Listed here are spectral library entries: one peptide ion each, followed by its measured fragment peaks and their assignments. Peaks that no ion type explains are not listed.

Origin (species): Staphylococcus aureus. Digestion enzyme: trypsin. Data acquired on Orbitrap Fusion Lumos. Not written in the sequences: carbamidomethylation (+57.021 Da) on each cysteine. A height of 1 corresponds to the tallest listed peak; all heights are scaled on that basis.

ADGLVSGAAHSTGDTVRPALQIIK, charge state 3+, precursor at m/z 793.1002
110.071|0.01(H immonium)  129.102|0.02(y1-H2O)  130.086|0.02(y1-NH3)  147.112|0.04(y1)
187.071|0.02(b2)  244.092|0.16(b3)  260.196|0.05(y2)  286.139|0.05(internal DGL)
329.181|0.16(a4)  357.177|0.11(b4)  373.279|0.01(y3)  410.239|0.01(internal PALQ)
428.251|0.02(a5)  456.245|0.01(b5)  782.515|0.02(y7)  844.965|0.02(y16-H2O^2)
953.024|0.05(y19-NH3^2)  961.526|0.04(y19^2)  1003.013|0.01(b21^2)  1138.737|0.09(y10)
1310.774|0.03(y12)  1411.833|0.06(y13)  1498.859|0.24(y14)  1635.921|0.25(y15)
1706.949|0.15(y16)  1777.971|0.12(y17)  1835.012|0.29(y18)  1922.043|1.00(y19)
2005.018|0.31(b21)  2021.113|0.56(y20)  2118.100|0.10(b22)  2191.214|0.10(y22)
2377.274|0.13(precursor)
Probability correct: 99%